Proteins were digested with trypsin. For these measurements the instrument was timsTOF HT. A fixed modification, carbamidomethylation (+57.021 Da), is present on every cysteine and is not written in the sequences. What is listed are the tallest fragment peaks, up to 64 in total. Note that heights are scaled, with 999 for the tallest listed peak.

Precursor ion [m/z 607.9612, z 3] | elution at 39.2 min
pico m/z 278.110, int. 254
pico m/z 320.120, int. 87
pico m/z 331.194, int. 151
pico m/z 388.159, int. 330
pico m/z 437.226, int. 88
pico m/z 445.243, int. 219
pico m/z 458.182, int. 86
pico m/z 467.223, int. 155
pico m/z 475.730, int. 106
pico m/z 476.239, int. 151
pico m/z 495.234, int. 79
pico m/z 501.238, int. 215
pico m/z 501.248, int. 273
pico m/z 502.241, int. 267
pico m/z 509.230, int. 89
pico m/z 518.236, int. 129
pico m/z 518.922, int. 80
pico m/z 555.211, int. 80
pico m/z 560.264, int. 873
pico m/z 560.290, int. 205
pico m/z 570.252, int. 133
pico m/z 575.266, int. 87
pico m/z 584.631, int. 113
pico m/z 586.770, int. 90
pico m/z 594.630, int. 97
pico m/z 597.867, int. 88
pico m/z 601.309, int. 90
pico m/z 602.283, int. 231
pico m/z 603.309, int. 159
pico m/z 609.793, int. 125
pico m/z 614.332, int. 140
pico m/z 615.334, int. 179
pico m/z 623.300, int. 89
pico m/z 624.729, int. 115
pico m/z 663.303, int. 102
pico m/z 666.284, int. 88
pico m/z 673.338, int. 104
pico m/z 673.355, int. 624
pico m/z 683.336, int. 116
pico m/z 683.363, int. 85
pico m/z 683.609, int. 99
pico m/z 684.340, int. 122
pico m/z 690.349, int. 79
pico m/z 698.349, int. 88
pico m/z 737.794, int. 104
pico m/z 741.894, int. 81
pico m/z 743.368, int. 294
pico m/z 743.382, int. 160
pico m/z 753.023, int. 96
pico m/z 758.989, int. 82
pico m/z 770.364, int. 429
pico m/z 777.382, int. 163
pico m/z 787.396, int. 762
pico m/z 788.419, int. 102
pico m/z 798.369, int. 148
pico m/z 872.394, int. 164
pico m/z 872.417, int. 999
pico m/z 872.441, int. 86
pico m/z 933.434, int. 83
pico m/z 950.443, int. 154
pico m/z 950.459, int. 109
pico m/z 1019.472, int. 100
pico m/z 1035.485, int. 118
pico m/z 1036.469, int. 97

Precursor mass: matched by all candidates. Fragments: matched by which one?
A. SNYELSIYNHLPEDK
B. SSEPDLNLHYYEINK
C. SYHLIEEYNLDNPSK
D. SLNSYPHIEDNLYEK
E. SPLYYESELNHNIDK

C = SYHLIEEYNLDNPSK. Matching the b and y ions to the spectrum gives 1 for A, 0 for B, 15 for C, 0 for D and 0 for E.

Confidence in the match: near certain
What each peak is: 331.194 is y_3, 445.243 is y_4, 560.264 is y_5, 673.355 is y_6, 787.396 is y_7, 950.459 is y_8, 475.730 is y_8++, 388.159 is b_3, 501.248 is b_4, 614.332 is b_5, 743.368 is b_6, 872.417 is b_7, 1035.485 is b_8, 518.236 is b_8++, 575.266 is b_9++, 770.364 is y_7-NH3, 933.434 is y_8-NH3, 467.223 is y_8-NH3++, 777.382 is y_13-H2O++, 509.230 is b_8-H2O++, 623.300 is b_10-NH3++, 602.283 is precursor-NH3+++